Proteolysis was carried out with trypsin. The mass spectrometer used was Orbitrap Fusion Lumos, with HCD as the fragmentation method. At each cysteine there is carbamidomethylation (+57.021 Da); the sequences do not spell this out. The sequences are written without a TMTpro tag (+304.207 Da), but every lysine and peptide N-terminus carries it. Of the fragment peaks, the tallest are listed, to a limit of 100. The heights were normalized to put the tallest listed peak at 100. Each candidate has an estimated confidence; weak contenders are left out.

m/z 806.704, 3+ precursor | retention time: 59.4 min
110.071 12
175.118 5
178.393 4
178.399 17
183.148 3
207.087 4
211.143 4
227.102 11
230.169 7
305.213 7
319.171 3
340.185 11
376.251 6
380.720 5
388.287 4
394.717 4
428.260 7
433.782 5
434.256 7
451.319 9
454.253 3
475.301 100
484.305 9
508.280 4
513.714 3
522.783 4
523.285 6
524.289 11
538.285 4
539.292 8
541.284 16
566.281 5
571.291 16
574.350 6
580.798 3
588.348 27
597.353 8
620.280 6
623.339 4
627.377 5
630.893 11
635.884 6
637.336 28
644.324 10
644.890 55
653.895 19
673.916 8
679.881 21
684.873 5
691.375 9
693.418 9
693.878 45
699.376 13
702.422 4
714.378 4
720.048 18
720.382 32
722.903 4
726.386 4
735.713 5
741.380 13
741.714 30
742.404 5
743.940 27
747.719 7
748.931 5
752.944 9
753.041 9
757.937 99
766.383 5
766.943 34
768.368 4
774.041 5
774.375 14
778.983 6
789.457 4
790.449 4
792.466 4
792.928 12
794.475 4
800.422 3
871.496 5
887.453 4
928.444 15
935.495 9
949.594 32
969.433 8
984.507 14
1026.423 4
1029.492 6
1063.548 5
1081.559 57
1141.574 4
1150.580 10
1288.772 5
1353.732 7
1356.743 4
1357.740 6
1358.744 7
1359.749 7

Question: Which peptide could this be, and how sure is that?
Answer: AM(ox)VS(ph)PFHS(ph)PPSTPSSPGVR, probability 99%

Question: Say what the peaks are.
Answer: 110.071 immonium H | 175.118 y1 | 305.213 whole tag | 376.251 b1 | 428.260 y4 | 523.285 b2 | 541.284 y11++ | 620.280 b8-H3PO4++ | 644.324 y13-H3PO4++ | 691.375 b4-H3PO4 | 699.376 y7 | 766.383 y15-H3PO4++ | 774.041 p-H3PO4+++ | 774.375 p-H3PO4+++ M+1 | 800.422 y8 | 887.453 y9 | 935.495 b6-H3PO4 | 984.507 y10 | 1063.548 y11-H2O | 1081.559 y11 | 1150.580 y12-H3PO4

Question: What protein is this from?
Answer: CapZ-interacting protein (RCSD1, Q6JBY9), residues 113 to 131.

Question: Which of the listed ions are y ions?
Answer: y1, y4, y7, y8, y9, y10 and y11.

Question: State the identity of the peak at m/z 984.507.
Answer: The signal at m/z 984.507 is annotated y10: the last 10 residues (PSTPSSPGVR), charge 1+.